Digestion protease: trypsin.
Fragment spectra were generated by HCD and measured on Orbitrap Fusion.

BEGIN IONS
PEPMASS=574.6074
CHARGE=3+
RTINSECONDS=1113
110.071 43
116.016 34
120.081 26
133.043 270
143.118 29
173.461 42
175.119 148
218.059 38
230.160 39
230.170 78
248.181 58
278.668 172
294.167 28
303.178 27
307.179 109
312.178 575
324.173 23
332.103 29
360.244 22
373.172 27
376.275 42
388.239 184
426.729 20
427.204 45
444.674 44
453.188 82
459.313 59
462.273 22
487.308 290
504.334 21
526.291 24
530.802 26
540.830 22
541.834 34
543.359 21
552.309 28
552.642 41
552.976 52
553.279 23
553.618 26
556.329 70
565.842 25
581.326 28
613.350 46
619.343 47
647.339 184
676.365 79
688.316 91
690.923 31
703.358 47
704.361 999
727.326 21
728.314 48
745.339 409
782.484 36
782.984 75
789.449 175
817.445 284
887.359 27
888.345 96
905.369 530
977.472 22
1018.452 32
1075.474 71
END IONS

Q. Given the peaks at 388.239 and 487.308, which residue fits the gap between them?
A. Taking the difference yields 99.069, in agreement with valine (V), residue mass 99.068.

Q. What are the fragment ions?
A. 175.119: y1 | 312.178: y2 | 427.204: y3 | 688.316: y5 | 745.339: y6 | 373.172: y6++ | 905.369: y7 | 453.188: y7++ | 1018.452: y8 | 1075.474: y9 | 388.239: b2 | 487.308: b3 | 647.339: b4 | 704.361: b5 | 817.445: b6 | 977.472: b7 | 294.167: y2-H2O | 727.326: y6-H2O | 728.314: y6-NH3 | 887.359: y7-H2O | 888.345: y7-NH3 | 444.674: y7-NH3++ | 360.244: a2 | 459.313: a3 | 619.343: a4 | 676.365: a5 | 789.449: a6 | 218.059: int(C[+57.0215]G) | 332.103: int(C[+57.0215]GN) | 110.071: immonium H | 120.081: immonium F | 133.043: immonium C(cam) | 230.170: whole tag

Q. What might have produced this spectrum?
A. [+229.1629]-GTVC[+57.0215]GLC[+57.0215]GNFDHR - 99%

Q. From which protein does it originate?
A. Mucin-2 (MUC2, Q02817), residues 986 to 998.

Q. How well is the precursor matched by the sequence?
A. The deviation from the calculated m/z of 574.6065 is +1.6 ppm.